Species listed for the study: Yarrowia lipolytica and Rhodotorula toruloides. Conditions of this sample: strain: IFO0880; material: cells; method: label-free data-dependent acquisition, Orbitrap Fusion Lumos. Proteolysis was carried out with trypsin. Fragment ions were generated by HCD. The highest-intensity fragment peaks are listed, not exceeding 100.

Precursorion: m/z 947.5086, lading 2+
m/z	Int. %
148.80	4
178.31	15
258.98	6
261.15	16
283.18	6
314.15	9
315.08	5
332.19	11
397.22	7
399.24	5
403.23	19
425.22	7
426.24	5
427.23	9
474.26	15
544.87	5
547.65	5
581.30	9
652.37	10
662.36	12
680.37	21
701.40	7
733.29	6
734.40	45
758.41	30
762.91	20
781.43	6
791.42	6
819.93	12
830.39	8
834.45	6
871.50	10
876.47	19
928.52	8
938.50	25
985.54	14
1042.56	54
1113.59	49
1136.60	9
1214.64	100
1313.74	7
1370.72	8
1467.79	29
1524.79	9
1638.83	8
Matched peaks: 261.15 [y2 +NK], 332.19 [y3 +A], 403.23 [y4 +A], 474.26 [y5 +A], 701.40 [y8 +GGL], 758.41 [y9 +G], 871.50 [y10 +L], 928.52 [y11 +G], 985.54 [y12 +G], 1042.56 [y13 +G], 1113.59 [y14 +A], 1214.64 [y15 +T], 1313.74 [y16 +V], 1370.72 [y17 +G], 1467.79 [y18 +P], 734.40 [y18^2], 1524.79 [y19 +G], 762.91 [y19^2], 791.42 [y20^2 +G], 1638.83 [y21 +G], 819.93 [y21^2], 876.47 [y22^2 +L], 427.23 [b6], 581.30 [b8 +PG], 680.37 [b9 +V], 781.43 [b10 +T], 1136.60 [b15], 662.36 [b9-H2O], 834.45 [b11-H2O], 652.37 [a9], 938.50 [precursor-H2O^2]
Peptide call: AALGGGPGVTAGGGLGGGLAAANK, 99%
Modified residues: none
Chemical formula: C80H136N26O27
Calculated mass: 1893.0068 Da
Mass error: -2.2 ppm
Bond coverage: 19 of 23
Measured neutral mass: 1893.003 Da
Order not fixed by the main ion series: G17-L19, N23-K24